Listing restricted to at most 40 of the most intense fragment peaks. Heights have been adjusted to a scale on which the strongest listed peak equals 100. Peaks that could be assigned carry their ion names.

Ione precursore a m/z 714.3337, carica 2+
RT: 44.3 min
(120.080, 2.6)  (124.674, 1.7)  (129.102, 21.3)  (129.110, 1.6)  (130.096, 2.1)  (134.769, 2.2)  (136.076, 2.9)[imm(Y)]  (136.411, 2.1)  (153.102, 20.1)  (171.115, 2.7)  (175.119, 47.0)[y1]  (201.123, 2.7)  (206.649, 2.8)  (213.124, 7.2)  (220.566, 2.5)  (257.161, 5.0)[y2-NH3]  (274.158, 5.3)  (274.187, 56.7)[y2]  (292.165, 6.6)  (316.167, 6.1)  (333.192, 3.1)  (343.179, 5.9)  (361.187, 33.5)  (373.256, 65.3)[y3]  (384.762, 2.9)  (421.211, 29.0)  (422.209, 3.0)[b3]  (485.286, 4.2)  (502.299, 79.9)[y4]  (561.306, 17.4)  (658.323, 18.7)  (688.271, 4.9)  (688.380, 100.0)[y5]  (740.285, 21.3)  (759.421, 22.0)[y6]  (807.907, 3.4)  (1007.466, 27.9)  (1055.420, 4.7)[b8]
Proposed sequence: (+43.01)-KYSSC(+57.02)AWEVVR [strong, 90%]
Mods: carbamylation on the N-terminus and carbamidomethylation on C5
Share of listed intensity explained: 60%
Protein's organism: Homo sapiens

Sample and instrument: The sample derives from Homo sapiens. Peptides were generated by digestion with trypsin. Fragmentation mode: HCD.